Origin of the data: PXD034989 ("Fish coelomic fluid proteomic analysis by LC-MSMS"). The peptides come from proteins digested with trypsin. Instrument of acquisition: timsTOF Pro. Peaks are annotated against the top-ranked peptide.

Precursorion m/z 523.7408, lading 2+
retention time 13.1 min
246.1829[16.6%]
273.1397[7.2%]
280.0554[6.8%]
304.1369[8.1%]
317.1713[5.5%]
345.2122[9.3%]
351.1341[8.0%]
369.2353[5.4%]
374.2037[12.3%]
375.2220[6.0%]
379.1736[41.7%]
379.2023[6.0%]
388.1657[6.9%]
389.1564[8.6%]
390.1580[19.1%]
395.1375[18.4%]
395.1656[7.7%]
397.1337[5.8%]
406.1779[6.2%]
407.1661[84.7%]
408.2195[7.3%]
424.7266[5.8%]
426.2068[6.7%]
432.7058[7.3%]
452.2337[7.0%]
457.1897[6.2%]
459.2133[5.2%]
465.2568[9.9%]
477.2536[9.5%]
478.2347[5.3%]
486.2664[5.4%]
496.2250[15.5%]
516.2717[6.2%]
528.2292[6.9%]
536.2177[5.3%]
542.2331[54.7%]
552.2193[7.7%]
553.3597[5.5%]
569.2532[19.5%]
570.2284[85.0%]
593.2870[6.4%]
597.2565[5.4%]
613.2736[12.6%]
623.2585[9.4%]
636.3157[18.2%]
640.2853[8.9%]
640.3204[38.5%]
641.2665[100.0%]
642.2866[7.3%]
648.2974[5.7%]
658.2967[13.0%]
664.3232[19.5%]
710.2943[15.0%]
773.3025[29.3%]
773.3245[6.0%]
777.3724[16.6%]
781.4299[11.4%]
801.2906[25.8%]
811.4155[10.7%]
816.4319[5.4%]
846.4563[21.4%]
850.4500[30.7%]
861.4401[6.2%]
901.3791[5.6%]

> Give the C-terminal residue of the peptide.
Lysine [K].

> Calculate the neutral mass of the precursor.
1045.467 Da [(m/z − 1.00728) × 2].

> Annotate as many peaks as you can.
- 246.18: y2
- 477.25: y4
- 640.32: y5
- 777.37: y6
- 432.71: y7^2
- 407.17: b4
- 570.23: b5
- 641.27: b6
- 801.29: b7
- 459.21: y8-H2O^2
- 389.16: b4-H2O
- 552.22: b5-H2O
- 623.26: b6-H2O
- 379.17: a4
- 542.23: a5
- 613.27: a6
- 773.30: a7
- 395.14: internal YAC[+57.0215]

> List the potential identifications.
1. [-17.0265]-QASHYAC[+57.0215]VK (99%)

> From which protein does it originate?
Metalloproteinase inhibitor 2 (timp2a, A0A8C9X7C2, Sander lucioperca), residues 189 to 197.

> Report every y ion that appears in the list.
y2, y4, y5, y6 and y7.